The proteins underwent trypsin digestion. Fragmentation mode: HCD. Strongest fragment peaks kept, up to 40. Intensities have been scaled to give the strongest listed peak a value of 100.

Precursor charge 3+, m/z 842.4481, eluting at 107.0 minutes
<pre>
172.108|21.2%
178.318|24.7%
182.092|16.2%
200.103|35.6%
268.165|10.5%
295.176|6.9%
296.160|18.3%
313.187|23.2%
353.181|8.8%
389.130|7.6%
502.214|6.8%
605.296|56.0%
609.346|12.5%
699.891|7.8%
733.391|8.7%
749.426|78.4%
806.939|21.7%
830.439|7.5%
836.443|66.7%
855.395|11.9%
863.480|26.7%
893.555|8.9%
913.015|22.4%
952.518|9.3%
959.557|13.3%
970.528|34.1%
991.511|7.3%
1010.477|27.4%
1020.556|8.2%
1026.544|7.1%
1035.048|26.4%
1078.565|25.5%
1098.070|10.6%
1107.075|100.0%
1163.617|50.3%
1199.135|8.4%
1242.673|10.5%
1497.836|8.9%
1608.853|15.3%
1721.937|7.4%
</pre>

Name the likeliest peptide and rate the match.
{"QAIGSEDVIDVRPADLLKPEMTK": "very high"}

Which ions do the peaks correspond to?
172.108 is a2, 182.092 is b2-H2O, 200.103 is b2, 295.176 is b3-H2O, 296.160 is b3-NH3, 313.187 is b3, 353.181 is b4-NH3, 389.130 is internal GSED, 605.296 is y5, 699.891 is y12^2+, 733.391 is y6, 749.426 is y13^2+, 806.939 is y14^2+, 836.443 is p-H2O^3+, 863.480 is y15^2+, 913.015 is y16^2+, 959.557 is y8, 970.528 is y17^2+, 1010.477 is b10-H2O, 1026.544 is y18-NH3^2+, 1035.048 is y18^2+, 1078.565 is y19^2+, 1098.070 is y20-H2O^2+, 1107.075 is y20^2+, 1163.617 is y21^2+, 1199.135 is y22^2+, 1242.673 is y11, 1497.836 is y13

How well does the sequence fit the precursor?
Error +0.7 ppm vs. calculated m/z 842.4475.